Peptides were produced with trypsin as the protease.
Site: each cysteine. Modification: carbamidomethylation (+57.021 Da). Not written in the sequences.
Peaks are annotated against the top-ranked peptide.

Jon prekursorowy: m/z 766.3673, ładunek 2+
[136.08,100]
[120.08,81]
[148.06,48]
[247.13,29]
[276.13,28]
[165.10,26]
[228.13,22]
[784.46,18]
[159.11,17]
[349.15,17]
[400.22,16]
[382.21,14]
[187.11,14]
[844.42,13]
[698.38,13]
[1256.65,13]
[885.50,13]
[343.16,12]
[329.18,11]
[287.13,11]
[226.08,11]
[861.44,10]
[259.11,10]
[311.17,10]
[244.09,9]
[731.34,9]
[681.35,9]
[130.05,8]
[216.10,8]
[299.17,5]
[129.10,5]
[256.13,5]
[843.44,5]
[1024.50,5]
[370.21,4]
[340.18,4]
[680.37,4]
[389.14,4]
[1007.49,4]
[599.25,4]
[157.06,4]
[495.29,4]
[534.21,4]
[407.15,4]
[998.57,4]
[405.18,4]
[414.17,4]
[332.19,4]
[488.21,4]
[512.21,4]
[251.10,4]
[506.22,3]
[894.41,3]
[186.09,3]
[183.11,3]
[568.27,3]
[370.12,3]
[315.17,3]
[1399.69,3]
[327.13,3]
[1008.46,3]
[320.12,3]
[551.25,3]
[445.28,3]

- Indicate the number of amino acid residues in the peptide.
  Length: 14 residues.

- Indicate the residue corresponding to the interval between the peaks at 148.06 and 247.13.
  The residue mass of valine (V) is 99.07, which matches the gap of 99.07.

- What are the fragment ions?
  y1 +E	148.06
y2 +V	247.13
b2 +IN	228.13
b3 +T	329.18
b4 +A	400.22
b7 +INA	698.38
b8 +Y	861.44
b9 +Y	1024.50
y1-H2O	130.05
b3-H2O	311.17
b4-H2O	382.21
b5-H2O	495.29
b7-H2O	680.37
b7-NH3	681.35
b8-H2O	843.44
b8-NH3	844.42
b9-NH3	1007.49
int(SV-CO)	159.11
int(NA)	186.09
int(SV)	187.11
int(NT)	216.10
int(YS)	251.10
int(NTA)	287.13
int(AIN)	299.17
int(YY)	327.13
int(NAY)	349.15
int(AINA)	370.21
int(YYS)	414.17
int(NAYY)	512.21
Y immonium	136.08

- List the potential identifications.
  1) INTAINAYYSSSVE [high, 99%]

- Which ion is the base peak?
  The ion observed at m/z 136.08 is Y immonium. It represents the immonium ion of tyrosine.

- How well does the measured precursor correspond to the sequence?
  The theoretical value, m/z 766.3674, yields a relative error of -0.1 ppm.

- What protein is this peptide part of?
  Large ribosomal subunit protein uL29 (rpmC, Q9ZJS1, Helicobacter pylori), residues 53 to 66.